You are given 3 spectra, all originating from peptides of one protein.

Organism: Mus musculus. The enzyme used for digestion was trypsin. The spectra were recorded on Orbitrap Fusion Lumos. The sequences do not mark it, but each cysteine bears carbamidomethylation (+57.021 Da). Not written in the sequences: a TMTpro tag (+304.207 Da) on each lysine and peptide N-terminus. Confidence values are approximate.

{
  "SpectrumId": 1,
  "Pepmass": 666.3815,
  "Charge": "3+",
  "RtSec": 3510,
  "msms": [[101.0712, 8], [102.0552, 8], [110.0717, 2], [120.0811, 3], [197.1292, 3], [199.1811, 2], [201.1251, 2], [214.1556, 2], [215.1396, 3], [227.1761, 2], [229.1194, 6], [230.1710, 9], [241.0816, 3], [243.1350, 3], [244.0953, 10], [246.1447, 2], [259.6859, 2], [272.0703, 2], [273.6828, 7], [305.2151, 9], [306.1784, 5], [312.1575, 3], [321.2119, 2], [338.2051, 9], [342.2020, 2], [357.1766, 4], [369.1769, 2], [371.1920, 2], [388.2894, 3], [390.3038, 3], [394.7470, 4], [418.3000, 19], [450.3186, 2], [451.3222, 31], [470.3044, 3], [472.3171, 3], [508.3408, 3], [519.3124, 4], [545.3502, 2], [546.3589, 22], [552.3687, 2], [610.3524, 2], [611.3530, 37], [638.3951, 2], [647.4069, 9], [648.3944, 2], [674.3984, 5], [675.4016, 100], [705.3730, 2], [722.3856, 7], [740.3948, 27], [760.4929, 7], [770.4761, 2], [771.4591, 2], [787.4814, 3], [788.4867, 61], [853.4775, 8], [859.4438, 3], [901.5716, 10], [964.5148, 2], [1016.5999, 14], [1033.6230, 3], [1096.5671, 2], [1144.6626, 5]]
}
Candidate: LQELIDQLECK (prob. 0.99)
Assigned peaks: 451.3222 y1 | 611.3530 y2 | 306.1784 y2^2 | 740.3948 y3 | 853.4775 y4 | 1096.5671 y6 | 418.3000 b1 | 546.3589 b2 | 675.4016 b3 | 788.4867 b4 | 901.5716 b5 | 1016.5999 b6 | 1144.6626 b7 | 722.3856 y3-H2O | 964.5148 y5-NH3 | 770.4761 b4-H2O | 771.4591 b4-NH3 | 390.3038 a1 | 647.4069 a3 | 760.4929 a4 | 199.1811 LI-CO internal | 201.1251 ID-CO internal | 215.1396 EL-CO internal | 227.1761 LI internal | 229.1194 ID internal | 243.1350 EL internal | 244.0953 DQ internal | 342.2020 LID internal | 357.1766 IDQ internal | 371.1920 QEL internal | 101.0712 imm(Q) | 102.0552 imm(E) | 305.2151 intact tag

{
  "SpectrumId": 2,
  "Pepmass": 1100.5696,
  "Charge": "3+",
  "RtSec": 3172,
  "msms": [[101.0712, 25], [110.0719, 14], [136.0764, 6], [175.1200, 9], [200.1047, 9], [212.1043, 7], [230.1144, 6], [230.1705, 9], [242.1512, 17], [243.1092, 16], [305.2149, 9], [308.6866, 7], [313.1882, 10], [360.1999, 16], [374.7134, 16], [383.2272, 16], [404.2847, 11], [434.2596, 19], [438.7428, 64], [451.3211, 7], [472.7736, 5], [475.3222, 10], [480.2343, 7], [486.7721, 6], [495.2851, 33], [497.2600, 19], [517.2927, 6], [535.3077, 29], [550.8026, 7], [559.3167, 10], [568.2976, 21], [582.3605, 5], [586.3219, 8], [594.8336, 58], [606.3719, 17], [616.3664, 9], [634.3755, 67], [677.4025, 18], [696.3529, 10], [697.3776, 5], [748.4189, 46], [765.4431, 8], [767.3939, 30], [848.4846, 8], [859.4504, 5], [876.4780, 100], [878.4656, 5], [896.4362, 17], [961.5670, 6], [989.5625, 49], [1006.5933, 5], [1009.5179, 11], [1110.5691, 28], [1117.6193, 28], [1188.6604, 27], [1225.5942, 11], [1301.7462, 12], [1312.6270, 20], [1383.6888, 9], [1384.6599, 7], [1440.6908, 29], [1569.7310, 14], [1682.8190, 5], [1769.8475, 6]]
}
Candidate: ETVNQLQALQTSLEGASDTLEAQAHGQR (prob. 0.99)
Assigned peaks: 175.1200 y1 | 360.1999 y3 | 497.2600 y4 | 568.2976 y5 | 696.3529 y6 | 767.3939 y7 | 896.4362 y8 | 1009.5179 y9 | 1110.5691 y10 | 1225.5942 y11 | 1312.6270 y12 | 1440.6908 y14 | 1569.7310 y15 | 1682.8190 y16 | 1769.8475 y17 | 434.2596 b1 | 535.3077 b2 | 634.3755 b3 | 748.4189 b4 | 876.4780 b5 | 989.5625 b6 | 1117.6193 b7 | 1188.6604 b8 | 1301.7462 b9 | 480.2343 y4-NH3 | 517.2927 b2-H2O | 616.3664 b3-H2O | 859.4504 b5-NH3 | 848.4846 a5 | 961.5670 a6 | 200.1047 QA internal | 212.1043 QT-H2O internal | 230.1144 QT internal | 242.1512 QL internal | 243.1092 NQ internal | 313.1882 LQA internal | 101.0712 imm(Q) | 110.0719 imm(H) | 305.2149 intact tag

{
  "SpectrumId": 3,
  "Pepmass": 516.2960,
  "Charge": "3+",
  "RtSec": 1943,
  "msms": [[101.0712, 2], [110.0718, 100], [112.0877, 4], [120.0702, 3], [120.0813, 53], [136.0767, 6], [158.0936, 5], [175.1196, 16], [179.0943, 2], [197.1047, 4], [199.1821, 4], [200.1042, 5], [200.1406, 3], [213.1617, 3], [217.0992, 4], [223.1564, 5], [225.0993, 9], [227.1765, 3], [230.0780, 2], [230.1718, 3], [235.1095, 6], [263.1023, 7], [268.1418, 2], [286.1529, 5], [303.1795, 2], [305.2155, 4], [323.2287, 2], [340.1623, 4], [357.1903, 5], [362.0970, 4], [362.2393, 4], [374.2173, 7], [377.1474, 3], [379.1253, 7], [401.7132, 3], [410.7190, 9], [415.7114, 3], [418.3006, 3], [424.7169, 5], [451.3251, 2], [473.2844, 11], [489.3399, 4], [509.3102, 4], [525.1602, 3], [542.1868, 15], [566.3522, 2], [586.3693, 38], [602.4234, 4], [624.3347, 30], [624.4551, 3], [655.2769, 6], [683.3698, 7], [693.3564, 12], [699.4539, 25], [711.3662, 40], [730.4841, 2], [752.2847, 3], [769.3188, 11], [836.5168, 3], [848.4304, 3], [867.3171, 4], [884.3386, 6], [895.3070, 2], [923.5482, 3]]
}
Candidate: GFDSHILVAQR (prob. 0.99)
Assigned peaks: 175.1196 y1 | 303.1795 y2 | 374.2173 y3 | 473.2844 y4 | 586.3693 y5 | 699.4539 y6 | 836.5168 y7 | 923.5482 y8 | 362.2393 b1 | 509.3102 b2 | 624.3347 b3 | 711.3662 b4 | 848.4304 b5 | 424.7169 b5^2 | 158.0936 y1-NH3 | 286.1529 y2-NH3 | 357.1903 y3-NH3 | 693.3564 b4-H2O | 415.7114 b5-H2O^2 | 683.3698 a4 | 197.1047 SH-CO internal | 199.1821 IL-CO internal | 200.1042 AQ internal | 213.1617 LV internal | 225.0993 SH internal | 227.1765 IL internal | 235.1095 FD-CO internal | 263.1023 FD internal | 101.0712 imm(Q) | 110.0718 imm(H) | 112.0877 imm(R-NH3) | 120.0813 imm(F) | 305.2155 intact tag

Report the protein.
N-terminal EF-hand calcium-binding protein 3 (Necab3, Q9D6J4).

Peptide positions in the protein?
ETVNQLQALQTSLEGASDTLEAQAHGQR (139-166), LQELIDQLECK (222-232), GFDSHILVAQR (247-257).

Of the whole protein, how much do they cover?
The protein has 353 residues and they cover 50 of them (14%).